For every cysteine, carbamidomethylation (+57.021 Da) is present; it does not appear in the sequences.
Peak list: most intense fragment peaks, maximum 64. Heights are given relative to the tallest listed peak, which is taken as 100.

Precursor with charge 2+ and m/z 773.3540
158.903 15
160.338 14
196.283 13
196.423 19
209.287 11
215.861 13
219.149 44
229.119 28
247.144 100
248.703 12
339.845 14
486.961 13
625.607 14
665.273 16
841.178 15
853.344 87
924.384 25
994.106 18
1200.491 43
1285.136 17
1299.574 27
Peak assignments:
y5: 665.273
y7: 853.344
y8: 924.384
y10: 1200.491
y11: 1299.574
b2: 247.144
a2: 219.149
int(VE): 229.119
Potential peptides:
1. VFVEFASTSDCQR (90%)
Calculated mass: 1544.6929 Da
Error: +0.3 ppm
Matched intensity: 66%
Source protein: Splicing factor U2AF 65 kDa subunit (uaf-1, P90978)
Protein positions: 454-466
Measured neutral mass: 1544.693 Da

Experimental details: The sample is from Caenorhabditis elegans. Sample details: material: whole worm lysate, RNA bait pulldown; time: gravid adult; medium: NGM plates with E. coli HB101. The peptides come from proteins digested with trypsin. Source instrument: Q Exactive. Where isotope peaks gave a fragment's charge, it was converted to its singly charged m/z.